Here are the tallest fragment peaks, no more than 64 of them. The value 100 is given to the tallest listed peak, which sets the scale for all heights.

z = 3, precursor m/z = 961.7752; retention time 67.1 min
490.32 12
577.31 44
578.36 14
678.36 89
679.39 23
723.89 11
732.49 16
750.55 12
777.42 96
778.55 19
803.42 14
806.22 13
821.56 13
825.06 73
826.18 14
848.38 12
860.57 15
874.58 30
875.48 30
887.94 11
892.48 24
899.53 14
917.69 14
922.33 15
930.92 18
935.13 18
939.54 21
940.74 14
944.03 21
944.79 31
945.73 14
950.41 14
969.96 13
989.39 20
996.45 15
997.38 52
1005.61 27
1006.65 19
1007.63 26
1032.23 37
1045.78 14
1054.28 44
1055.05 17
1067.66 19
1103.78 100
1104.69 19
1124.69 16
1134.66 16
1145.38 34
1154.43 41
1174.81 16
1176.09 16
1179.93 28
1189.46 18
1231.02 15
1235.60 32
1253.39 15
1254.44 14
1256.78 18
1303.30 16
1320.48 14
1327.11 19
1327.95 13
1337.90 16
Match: SEGVYTLAADQNADNVTEDIVTSEEGR
Match probability: 99%
Not ruled out: none in contention
Modifications: none | Theoretical neutral mass: 2882.3054 Da | Matched intensity: 56% | Cleavages seen: 13 of 26 | Protein: LPXTG-motif cell wall anchor domain-containing protein/fimbrial isopeptide formation D2 domain-containing protein (SAMN02745229_01516, A0A1M5YIL5) | Position in protein: 379-405 | Protein's organism: Butyrivibrio fibrisolvens | Observed mass: 2882.304 Da | Termini: one end was not made by the enzyme | Stretches of unproven order: S1-Y5, T6-L7, Q11-V16, E24-R27
Peak annotations:
490.32 12 y4
577.31 44 y5
578.36 14 y5 isotope
678.36 89 y6
679.39 23 y6 isotope
723.89 11 ?
732.49 16 ?
750.55 12 b7
777.42 96 y7
778.55 19 y7 isotope
803.42 14 b8-H2O
806.22 13 ?
821.56 13 b8
825.06 73 b16(2+)
826.18 14 ?
848.38 12 ?
860.57 15 ?
874.58 30 ?
875.48 30 ?
887.94 11 ?
892.48 24 b9
899.53 14 ?
917.69 14 ?
922.33 15 ?
930.92 18 ?
935.13 18 ?
939.54 21 ?
940.74 14 ?
944.03 21 ?
944.79 31 ?
945.73 14 ?
950.41 14 ?
969.96 13 ?
989.39 20 ?
996.45 15 y18(2+)
997.38 52 b19(2+)
1005.61 27 y9
1006.65 19 y9 isotope
1007.63 26 b10
1032.23 37 y19(2+)
1045.78 14 ?
1054.28 44 b20(2+)
1055.05 17 ?
1067.66 19 y20(2+)
1103.78 100 b21(2+)
1104.69 19 ?
1124.69 16 ?
1134.66 16 y10
1145.38 34 ?
1154.43 41 b22(2+)
1174.81 16 y22(2+)
1176.09 16 ?
1179.93 28 ?
1189.46 18 ?
1231.02 15 ?
1235.60 32 y11
1253.39 15 ?
1254.44 14 ?
1256.78 18 ?
1303.30 16 ?
1320.48 14 ?
1327.11 19 ?
1327.95 13 ?
1337.90 16 ?

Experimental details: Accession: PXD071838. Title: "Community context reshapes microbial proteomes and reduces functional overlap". Proteins were proteolysed with trypsin. Fragmentation technique: CID. Fragment tolerance: 0.5 m/z.